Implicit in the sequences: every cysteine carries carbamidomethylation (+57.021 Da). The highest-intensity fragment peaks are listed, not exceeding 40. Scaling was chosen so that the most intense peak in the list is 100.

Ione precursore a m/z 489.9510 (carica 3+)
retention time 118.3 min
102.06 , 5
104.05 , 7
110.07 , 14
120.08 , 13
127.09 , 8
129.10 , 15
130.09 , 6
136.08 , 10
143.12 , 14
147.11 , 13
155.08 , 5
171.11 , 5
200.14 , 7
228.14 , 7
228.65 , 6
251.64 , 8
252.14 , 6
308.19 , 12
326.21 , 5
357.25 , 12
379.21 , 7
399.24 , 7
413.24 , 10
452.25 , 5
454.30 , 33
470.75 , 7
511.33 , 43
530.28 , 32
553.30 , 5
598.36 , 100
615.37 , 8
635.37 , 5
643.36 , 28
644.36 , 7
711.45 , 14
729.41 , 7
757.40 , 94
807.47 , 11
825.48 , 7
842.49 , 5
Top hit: LREMLNISGPPLK
Probability correct: 99%
Elemental formula: C65H114N18O18S | Monoisotopic mass: 1466.8279 Da | Matched intensity: 78% | Cleavages seen: 9 of 12 | Protein match: Cytosol aminopeptidase (Lap3, Q9CPY7)
Fragment ions: 102.06: imm E, 104.05: imm M, 127.09: b(2)-NH3++, 129.10: y(1)-H2O, 130.09: y(1)-NH3, 147.11: y(1), 155.08: GP internal, 200.14: LN-CO internal, 228.14: LN internal, 252.14: GPP internal, 357.25: y(3), 379.21: b(6)++, 399.24: b(3), 454.30: y(4), 470.75: b(8)-NH3++, 511.33: y(5), 530.28: b(4), 598.36: y(6), 643.36: b(5), 711.45: y(7), 729.41: a(6), 757.40: b(6), 807.47: y(8)-H2O, 825.48: y(8)

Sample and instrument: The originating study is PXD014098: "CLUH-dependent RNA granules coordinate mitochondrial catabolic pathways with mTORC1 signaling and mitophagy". The sample material stems from Mus musculus. Conditions of this sample: material: primary hepatocytes; genotype: liver-specific Cluh knockout. Digestion of the proteins employed trypsin. How were the spectra acquired? On Q Exactive, using HCD.